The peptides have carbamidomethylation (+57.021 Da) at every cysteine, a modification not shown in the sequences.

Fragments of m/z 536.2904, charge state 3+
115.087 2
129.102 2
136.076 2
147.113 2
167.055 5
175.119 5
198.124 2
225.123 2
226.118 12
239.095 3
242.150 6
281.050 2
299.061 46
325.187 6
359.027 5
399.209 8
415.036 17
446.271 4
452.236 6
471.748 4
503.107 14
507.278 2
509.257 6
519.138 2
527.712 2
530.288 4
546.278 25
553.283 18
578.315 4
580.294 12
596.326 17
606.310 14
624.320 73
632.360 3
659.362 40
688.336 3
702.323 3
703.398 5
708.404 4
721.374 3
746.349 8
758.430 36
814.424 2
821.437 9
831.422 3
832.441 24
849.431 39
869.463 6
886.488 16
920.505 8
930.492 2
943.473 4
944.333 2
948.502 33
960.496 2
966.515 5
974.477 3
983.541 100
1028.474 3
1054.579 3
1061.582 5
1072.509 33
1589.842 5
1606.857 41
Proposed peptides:
* RASHTAPQVLFSHR - very high
Theoretical neutral mass: 1605.8488 Da
Precursor error: +0.4 ppm
Cleavages seen: 9 of 13
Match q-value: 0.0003
Protein's organism: Homo sapiens
Neutral mass: 1605.849 Da
Residues whose order the peaks leave open: R1-H4, S12-H13
Annotation: 983.541 [y8] | 624.320 [b6] | 1606.857 [precursor] | 659.362 [y5] | 849.431 [b8] | 758.430 [y6] | 948.502 [b9] | 546.278 [y4] | 553.283 [b5] | 596.326 [a6] | 886.488 [y7] | 606.310 [b6-H2O] | 226.118 [internal-PQ] | 821.437 [a8] | 920.505 [a9] | 399.209 [y3] | 452.236 [b4] | 869.463 [y7-NH3] | 325.187 [internal-PQV] | 966.515 [y8-NH3] | 175.119 [y1] | 1061.582 [b10] | 530.288 [precursor-H2O^3] | 578.315 [y10^2] | 721.374 [b7] | 831.422 [b8-H2O] | 1054.579 [y9] | 198.124 [internal-PQ-CO] | 930.492 [b9-H2O]

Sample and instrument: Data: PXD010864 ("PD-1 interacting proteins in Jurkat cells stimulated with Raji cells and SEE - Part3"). The sample originates from Homo sapiens. Experimental condition: strain: Jurkat T cells with Raji B cells; material: cell lysate; extract: Strep-Tactin affinity purification of PD-1 complexes. The protease here was trypsin. Acquisition was done on Orbitrap Fusion Lumos. Charge deconvolution was applied to those fragments whose charge was readable.